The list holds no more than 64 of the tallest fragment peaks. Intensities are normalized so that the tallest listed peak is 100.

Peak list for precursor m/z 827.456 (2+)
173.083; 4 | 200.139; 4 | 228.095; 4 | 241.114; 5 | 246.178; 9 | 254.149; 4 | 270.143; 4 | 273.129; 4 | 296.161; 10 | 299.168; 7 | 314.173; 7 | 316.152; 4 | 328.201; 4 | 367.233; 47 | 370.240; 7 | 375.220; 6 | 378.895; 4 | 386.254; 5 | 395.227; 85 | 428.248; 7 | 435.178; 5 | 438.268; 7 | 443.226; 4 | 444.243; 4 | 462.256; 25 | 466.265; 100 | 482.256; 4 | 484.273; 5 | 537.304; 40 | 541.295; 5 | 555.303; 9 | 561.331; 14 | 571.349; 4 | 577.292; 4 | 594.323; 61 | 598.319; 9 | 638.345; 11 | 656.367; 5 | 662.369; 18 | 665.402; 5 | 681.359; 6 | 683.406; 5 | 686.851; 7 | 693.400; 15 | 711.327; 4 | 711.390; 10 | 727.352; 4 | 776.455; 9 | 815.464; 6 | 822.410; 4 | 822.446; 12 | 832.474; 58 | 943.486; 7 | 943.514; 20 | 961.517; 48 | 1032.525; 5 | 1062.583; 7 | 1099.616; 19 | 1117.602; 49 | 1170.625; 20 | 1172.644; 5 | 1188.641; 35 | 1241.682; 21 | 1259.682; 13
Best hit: E(-18.01)ALVAAGVEGLTVSEVK (low)
Neutral mass: 1652.897 Da
Interpreted peaks: y2 at 246.178 | y3 at 375.220 | y4 at 462.256 | y5 at 561.331 | y6 at 662.369 | y8 at 832.474 | y9 at 961.517 | y11 at 1117.602 | y12 at 1188.641 | y13 at 1259.682 | b3 at 296.161 | b4 at 395.227 | b5 at 466.265 | b6 at 537.304 | b7 at 594.323 | b8 at 693.400 | b9 at 822.446 | y4-H2O at 444.243 | y8-NH3 at 815.464 | y9-H2O at 943.514 | y11-H2O at 1099.616 | y12-H2O at 1170.625 | y13-H2O at 1241.682 | a4 at 367.233 | a5 at 438.268 | internal VAAG at 299.168 | internal VSE at 316.152

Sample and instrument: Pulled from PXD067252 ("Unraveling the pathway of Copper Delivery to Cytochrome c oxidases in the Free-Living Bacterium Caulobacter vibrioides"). The sample was prepared from Caulobacter vibrioides NA1000. Conditions of this sample: strain: NA1000; material: whole cells. Proteins were proteolysed with trypsin. Instrument: timsTOF Pro.